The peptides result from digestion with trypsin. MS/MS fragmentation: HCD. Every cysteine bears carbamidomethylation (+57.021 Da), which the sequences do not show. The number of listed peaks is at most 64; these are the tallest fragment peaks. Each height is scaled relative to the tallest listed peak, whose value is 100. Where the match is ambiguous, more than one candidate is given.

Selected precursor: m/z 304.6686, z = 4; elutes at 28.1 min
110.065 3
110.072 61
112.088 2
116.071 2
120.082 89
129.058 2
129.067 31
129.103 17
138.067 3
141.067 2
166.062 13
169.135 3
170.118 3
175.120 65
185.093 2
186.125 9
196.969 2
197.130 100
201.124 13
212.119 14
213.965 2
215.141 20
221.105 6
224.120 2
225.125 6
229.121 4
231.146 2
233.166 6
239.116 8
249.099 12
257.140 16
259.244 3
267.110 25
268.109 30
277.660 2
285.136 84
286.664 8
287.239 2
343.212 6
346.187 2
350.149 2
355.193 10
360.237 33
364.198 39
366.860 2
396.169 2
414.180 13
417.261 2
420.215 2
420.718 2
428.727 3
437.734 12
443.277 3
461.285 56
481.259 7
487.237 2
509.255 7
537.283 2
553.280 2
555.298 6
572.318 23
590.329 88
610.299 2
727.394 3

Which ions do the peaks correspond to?
175.120 -> y1+; 360.237 -> y3+; 461.285 -> y4+; 231.146 -> y4++; 590.329 -> y5+; 727.394 -> y6+; 364.198 -> y6++; 437.734 -> y7++; 229.121 -> b2+; 343.212 -> y3-NH3+; 443.277 -> y4-H2O+; 572.318 -> y5-H2O+; 286.664 -> y5-H2O++; 355.193 -> y6-H2O++; 428.727 -> y7-H2O++; 201.124 -> a2+; 186.125 -> internal GK; 239.116 -> internal HE-CO; 249.099 -> internal HE-H2O; 257.140 -> internal FH-CO; 267.110 -> internal HE; 285.136 -> internal FH; 396.169 -> internal FHE-H2O; 414.180 -> internal FHE; 110.072 -> imm(H); 112.088 -> imm(R-NH3); 120.082 -> imm(F)

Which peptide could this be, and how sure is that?
VEIFHETGKR, probability 99%

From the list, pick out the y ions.
y1, y3, y4, y5, y6 and y7.

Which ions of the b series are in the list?
b2.

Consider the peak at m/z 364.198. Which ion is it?
The signal at m/z 364.198 corresponds to y6++, namely the last 6 residues (HETGKR), charge 2+.